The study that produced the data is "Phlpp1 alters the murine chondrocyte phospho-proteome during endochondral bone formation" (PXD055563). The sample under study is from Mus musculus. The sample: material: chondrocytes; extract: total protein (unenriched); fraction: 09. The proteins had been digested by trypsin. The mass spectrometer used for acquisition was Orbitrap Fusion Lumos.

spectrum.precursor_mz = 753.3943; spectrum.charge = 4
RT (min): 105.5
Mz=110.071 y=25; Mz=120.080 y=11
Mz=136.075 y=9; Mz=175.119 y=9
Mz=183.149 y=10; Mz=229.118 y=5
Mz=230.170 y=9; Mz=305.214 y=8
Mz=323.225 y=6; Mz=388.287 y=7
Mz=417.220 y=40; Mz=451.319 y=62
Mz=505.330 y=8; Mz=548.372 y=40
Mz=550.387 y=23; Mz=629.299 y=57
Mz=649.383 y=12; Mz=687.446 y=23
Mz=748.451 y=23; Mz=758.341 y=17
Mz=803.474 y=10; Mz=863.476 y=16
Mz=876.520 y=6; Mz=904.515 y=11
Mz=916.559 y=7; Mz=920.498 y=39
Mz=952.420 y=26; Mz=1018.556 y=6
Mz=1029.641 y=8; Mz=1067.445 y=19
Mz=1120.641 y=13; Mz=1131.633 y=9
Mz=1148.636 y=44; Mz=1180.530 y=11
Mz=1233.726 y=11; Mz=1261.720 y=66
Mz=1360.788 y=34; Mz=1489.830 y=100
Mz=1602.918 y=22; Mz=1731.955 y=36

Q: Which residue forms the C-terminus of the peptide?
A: Arginine, i.e. R.

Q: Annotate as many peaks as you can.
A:
  175.119 y1 +R
  417.220 y4 +GGQ
  629.299 y6 +PD
  758.341 y7 +E
  952.420 y9 +GH
  1067.445 y10 +D
  1180.530 y11 +L
  803.474 b4
  904.515 b5 +T
  1148.636 b7 +PF
  1261.720 b8 +L
  1360.788 b9 +V
  1489.830 b10 +E
  1602.918 b11 +L
  1731.955 b12 +E
  876.520 a5
  1120.641 a7
  1233.726 a8
  229.118 int(VE)
  110.071 immonium H
  120.080 immonium F
  305.214 intact tag

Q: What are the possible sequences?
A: [+304.2071]-RDVQTPFLVELEVLDGHEPDGGQR
Assignment confidence: confident

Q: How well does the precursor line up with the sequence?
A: Calculated m/z 753.3943 implies an error of 0.0 ppm.

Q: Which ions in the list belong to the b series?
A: b4, b5, b7, b8, b9, b10, b11 and b12.